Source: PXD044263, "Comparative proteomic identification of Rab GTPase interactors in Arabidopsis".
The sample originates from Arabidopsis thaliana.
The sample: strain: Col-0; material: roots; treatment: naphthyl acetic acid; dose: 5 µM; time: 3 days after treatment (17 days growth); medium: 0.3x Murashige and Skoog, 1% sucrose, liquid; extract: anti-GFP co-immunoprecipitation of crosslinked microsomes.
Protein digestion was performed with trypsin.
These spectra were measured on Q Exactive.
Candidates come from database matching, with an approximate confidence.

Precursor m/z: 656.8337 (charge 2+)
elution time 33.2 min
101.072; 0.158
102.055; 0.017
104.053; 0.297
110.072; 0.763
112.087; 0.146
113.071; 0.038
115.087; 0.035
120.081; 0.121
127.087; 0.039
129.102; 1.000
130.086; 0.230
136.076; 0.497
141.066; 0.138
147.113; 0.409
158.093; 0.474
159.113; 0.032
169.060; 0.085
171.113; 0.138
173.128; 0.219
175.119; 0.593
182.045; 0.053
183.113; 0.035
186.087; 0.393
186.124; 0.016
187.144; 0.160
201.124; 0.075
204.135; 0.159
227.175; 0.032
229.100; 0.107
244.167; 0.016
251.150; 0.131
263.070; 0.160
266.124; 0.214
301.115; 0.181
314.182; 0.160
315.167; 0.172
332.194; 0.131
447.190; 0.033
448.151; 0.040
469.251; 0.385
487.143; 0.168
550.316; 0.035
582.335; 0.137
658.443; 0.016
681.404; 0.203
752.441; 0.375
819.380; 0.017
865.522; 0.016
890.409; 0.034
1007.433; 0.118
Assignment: NADM[Oxidation]IAVIHQGK (confidence 90%)
Chemical formula: C55H93N17O18S
Monoisotopic mass: 1311.6605 Da
Error: -5.8 ppm
Bonds covered: 10 of 11
Neutral mass: 1311.653 Da
Ion assignments:
101.072 Imm-Q
104.053 Imm-M
110.072 Imm-H
129.102 y1-H2O
130.086 y1-NH3
147.113 y1
158.093 a2
169.060 b2-NH3
171.113 int. AV
186.087 b2
186.124 y2-H2O
204.135 y2
251.150 int. IH
263.070 int. DM[Oxidation]
266.124 int. HQ
301.115 b3
314.182 y3-H2O
315.167 y3-NH3
332.194 y3
447.190 int. ADM[Oxidation]I
448.151 b4
469.251 y4
582.335 y5
681.404 y6
752.441 y7
865.522 y8